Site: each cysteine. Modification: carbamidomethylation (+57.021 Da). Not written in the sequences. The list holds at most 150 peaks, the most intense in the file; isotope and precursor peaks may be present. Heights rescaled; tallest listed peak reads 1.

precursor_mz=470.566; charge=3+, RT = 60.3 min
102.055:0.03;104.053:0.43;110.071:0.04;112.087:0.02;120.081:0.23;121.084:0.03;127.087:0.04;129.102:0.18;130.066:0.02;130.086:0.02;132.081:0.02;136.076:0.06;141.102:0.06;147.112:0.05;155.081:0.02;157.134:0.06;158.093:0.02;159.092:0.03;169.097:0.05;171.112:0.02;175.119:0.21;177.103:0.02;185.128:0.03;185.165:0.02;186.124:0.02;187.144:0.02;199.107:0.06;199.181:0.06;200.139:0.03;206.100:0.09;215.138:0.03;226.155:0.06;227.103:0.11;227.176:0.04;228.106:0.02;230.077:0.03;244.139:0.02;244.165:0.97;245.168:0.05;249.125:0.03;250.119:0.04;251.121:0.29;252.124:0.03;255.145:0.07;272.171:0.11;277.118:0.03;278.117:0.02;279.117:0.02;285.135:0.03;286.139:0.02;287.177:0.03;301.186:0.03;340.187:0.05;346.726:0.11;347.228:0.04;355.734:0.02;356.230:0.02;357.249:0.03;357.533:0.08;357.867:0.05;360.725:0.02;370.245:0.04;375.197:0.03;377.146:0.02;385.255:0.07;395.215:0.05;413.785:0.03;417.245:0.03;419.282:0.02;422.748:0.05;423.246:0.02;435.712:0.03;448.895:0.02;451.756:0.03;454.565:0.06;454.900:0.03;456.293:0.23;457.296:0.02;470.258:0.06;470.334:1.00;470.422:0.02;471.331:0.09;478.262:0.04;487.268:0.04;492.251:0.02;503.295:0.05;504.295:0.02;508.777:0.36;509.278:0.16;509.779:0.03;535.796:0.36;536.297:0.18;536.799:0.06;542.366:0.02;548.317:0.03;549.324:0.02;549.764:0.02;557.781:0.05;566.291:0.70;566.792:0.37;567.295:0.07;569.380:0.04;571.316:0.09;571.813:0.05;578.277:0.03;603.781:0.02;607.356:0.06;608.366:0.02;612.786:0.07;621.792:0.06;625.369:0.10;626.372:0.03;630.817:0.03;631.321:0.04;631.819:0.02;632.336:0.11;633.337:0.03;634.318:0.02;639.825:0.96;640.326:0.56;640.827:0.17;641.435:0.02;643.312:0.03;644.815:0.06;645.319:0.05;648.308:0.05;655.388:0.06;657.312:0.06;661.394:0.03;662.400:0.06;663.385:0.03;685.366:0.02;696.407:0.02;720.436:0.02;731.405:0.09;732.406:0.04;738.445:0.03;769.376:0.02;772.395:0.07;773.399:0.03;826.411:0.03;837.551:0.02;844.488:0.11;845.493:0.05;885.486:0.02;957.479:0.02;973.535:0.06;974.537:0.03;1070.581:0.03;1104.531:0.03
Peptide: MFDNLSERLER [firm, 99%]
Chemical formula: C59H96N18O20S
Theoretical neutral mass: 1408.6769 Da
Bond coverage: 8 of 10
Peak annotations: 102.055 (imm. E) | 104.053 (imm. M) | 112.087 (imm. R-NH3) | 120.081 (imm. F) | 121.084 (imm. F isotope) | 158.093 (y1-NH3) | 175.119 (y1) | 251.121 (a2) | 252.124 (a2 isotope) | 279.117 (b2) | 287.177 (y4++) | 377.146 (FDN internal) | 395.215 (y6++) | 417.245 (y3) | 451.756 (y7++) | 508.777 (y8++) | 509.278 (y8++ isotope) | 509.779 (y8++ 2nd isotope) | 557.781 (y9-NH3++) | 566.291 (y9++) | 566.792 (y9++ isotope) | 567.295 (y9++ 2nd isotope) | 630.817 (y10-H2O++) | 631.321 (y10-H2O++ isotope) | 631.819 (y10-H2O++ 2nd isotope) | 639.825 (y10++) | 640.326 (y10++ isotope) | 640.827 (y10++ 2nd isotope) | 685.366 (y5-NH3) | 772.395 (y6-NH3) | 773.399 (y6-NH3 isotope) | 885.486 (y7-NH3)

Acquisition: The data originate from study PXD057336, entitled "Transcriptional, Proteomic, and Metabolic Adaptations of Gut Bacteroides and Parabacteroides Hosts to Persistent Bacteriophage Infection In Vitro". The protein sample was treated with trypsin for digestion. Instrument = Orbitrap Exploris 480; fragmentation = HCD.